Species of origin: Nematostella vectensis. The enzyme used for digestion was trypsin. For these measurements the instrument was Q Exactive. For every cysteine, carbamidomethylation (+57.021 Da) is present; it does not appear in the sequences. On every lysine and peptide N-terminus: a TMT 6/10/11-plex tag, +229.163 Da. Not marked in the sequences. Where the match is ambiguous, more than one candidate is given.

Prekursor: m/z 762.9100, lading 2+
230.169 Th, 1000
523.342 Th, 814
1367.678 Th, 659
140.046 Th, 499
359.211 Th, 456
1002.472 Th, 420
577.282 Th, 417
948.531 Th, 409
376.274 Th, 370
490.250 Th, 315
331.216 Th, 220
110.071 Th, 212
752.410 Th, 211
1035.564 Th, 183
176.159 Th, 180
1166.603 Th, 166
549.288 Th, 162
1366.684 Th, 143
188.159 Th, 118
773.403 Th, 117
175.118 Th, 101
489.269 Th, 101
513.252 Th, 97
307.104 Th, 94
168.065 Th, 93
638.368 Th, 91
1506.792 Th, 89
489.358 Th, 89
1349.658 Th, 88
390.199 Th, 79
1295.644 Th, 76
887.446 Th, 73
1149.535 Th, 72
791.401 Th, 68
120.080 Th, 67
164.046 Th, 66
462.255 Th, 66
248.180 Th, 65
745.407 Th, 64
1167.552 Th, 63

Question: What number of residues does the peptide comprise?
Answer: Its length is 9 residues.

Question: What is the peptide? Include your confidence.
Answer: EMSPVNDFK (confident, 99%)

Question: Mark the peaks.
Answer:
m/z 120.080: immonium F
m/z 230.169: whole tag
m/z 331.216: a1+
m/z 359.211: b1+
m/z 376.274: y1+
m/z 462.255: a2+
m/z 490.250: b2+
m/z 523.342: y2+
m/z 549.288: a3+
m/z 577.282: b3+
m/z 638.368: y3+
m/z 745.407: a5+
m/z 752.410: y4+
m/z 773.403: b5+
m/z 887.446: b6+
m/z 948.531: y6+
m/z 1002.472: b7+
m/z 1035.564: y7+
m/z 1149.535: b8+
m/z 1166.603: y8+

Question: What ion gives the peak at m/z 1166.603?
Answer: The m/z 1166.603 peak is y8+, meaning the last 8 residues (MSPVNDFK), charge 1+.

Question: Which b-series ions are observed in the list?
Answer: b1, b2, b3, b5, b6, b7 and b8.